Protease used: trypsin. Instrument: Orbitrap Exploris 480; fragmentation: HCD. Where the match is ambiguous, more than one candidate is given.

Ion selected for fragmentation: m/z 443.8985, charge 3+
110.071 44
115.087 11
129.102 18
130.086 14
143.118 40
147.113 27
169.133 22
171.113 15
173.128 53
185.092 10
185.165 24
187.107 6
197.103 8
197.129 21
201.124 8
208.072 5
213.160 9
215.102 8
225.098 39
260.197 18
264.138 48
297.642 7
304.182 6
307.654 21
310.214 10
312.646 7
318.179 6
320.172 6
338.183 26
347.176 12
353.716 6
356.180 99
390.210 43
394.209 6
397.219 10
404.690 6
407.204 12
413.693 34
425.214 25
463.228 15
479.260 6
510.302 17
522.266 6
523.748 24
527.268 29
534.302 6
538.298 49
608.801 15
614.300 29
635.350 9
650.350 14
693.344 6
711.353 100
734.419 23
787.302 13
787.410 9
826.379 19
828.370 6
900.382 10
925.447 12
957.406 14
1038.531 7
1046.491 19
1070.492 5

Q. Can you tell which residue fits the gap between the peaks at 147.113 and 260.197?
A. A difference of 113.084 is observed; it matches leucine or isoleucine (L/I), residue mass 113.084.

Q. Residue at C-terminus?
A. The residue is lysine (K).

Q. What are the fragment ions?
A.
  147.113 y1+
  260.197 y2+
  650.350 y6+
  787.410 y7+
  394.209 y7++
  1046.491 y10+
  523.748 y10++
  608.801 y12++
  171.113 b2+
  1070.492 b11+
  129.102 y1-H2O+
  130.086 y1-NH3+
  143.118 a2+
  110.071 imm(H)

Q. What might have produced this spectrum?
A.
#1 IGIGSDHGGFELK | 0.99

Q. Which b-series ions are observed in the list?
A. b2 and b11.

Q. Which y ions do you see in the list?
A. y1, y2, y6, y7, y10 and y12.